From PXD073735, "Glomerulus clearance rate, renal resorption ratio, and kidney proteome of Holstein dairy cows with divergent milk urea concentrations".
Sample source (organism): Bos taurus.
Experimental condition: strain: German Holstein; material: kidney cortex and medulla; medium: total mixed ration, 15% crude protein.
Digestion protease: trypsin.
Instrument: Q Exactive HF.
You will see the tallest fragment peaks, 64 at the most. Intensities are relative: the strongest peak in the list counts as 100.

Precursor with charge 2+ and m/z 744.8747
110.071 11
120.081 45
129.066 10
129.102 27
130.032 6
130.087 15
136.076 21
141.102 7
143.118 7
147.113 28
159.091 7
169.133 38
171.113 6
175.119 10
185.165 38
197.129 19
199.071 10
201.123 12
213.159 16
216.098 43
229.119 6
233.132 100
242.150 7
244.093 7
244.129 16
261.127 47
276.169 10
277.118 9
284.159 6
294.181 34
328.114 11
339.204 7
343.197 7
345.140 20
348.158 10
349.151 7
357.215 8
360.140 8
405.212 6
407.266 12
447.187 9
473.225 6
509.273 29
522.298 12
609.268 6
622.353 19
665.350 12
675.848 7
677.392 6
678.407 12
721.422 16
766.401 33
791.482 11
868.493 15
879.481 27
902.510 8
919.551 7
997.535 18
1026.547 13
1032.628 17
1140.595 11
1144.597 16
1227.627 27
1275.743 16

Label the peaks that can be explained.
| m/z | ion |
|---|---|
| 120.08 | Imm-F |
| 129.10 | y(1)-H2O |
| 130.09 | y(1)-NH3 |
| 147.11 | y(1) |
| 199.07 | b(2)-NH3 |
| 216.10 | b(2) |
| 276.17 | y(2)-H2O |
| 294.18 | y(2) |
| 328.11 | b(3)-NH3 |
| 345.14 | b(3) |
| 405.21 | y(3)-NH3 |
| 509.27 | y(4) |
| 622.35 | y(5) |
| 721.42 | y(6) |
| 868.49 | y(7) |
| 997.54 | y(8) |
| 1144.60 | y(9) |

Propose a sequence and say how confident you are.
TNEFEFVLSQFK (99%)

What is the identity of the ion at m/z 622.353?
m/z 622.353, ion y(5), the last 5 residues (LSQFK), charge 1+.